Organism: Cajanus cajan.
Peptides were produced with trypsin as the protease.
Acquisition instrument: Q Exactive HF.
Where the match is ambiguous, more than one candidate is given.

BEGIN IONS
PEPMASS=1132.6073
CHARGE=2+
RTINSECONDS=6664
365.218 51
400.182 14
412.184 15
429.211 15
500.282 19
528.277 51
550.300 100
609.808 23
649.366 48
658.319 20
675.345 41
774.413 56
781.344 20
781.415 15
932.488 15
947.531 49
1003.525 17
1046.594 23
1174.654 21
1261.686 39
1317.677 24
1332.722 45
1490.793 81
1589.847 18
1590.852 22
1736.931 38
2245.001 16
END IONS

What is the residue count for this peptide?
23 residues.

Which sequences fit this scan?
KGENVFVSAASGAVGQLVGQFAK
Reliability: secure, 99%

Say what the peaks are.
[(365.218, "y3"), (400.182, "internal-GENV"), (412.184, "b4-NH3"), (429.211, "b4"), (500.282, "a5"), (528.277, "b5"), (550.300, "y5"), (609.808, "b13^2"), (649.366, "y6"), (658.319, "b6-NH3"), (675.345, "b6"), (774.413, "b7"), (932.488, "b9"), (947.531, "y9"), (1003.525, "b10"), (1046.594, "y10"), (1174.654, "y12"), (1261.686, "y13"), (1317.677, "b14"), (1332.722, "y14"), (1490.793, "y16"), (1736.931, "y18")]